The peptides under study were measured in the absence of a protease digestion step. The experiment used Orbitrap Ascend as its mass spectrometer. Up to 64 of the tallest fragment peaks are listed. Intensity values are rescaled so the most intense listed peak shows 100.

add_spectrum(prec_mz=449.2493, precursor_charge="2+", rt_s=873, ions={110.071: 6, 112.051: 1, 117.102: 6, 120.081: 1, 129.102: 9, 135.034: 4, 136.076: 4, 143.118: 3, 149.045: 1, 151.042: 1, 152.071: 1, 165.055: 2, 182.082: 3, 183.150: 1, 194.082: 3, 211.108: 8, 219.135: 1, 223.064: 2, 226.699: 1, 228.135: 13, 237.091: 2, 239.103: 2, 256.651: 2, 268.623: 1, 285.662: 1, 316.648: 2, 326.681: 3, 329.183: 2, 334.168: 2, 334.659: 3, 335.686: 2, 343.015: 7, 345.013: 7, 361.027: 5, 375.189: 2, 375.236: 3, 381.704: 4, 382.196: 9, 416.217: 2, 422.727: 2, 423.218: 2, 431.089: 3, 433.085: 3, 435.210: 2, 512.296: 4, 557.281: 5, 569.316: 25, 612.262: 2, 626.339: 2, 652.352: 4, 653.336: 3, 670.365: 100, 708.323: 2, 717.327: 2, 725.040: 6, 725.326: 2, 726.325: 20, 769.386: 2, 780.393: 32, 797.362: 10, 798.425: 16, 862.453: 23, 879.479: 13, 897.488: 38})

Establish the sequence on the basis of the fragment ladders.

Precursor (2+) at m/z 449.2493: neutral mass 896.484 Da.

Take water plus a proton (19.018) as the start and read the y series from the C-terminus:
y2 219.135: +200.117 = possibly L/I + S, or T + V
y3 375.236: +156.101 = R
y4 512.296: +137.060 = H
y5 569.316: +57.020 = G
y6 670.365: +101.049 = T
y7 798.425: +128.060 = Q
Remainder from the last y ion to MH+: 99.07 = V

b-ion series, N-terminus onward, starting at 1.007 (a proton):
b2 228.135: +227.128 = possibly A + R, or L/I + N, or Q + V
b3 329.183: +101.048 = T

Putting the steps together: VQTGHR[gap 200.117]. This is not a full sequence.

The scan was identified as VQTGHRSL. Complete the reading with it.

200.117 = SL (calculated 200.116)
The peptide's calculated mass is 896.483 Da.

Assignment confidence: almost certain
Ion assignments:
y2 219.14
y3 375.24
y4 512.30
y4²⁺ 256.65
y5 569.32
y6 670.37
y6²⁺ 335.69
y7 798.43
b2 228.14
b3 329.18
y6-H2O 652.35
y6-NH3 653.34
y6-H2O²⁺ 326.68
b2-NH3 211.11
b7-NH3²⁺ 375.19
precursor 897.49
Imm-H 110.07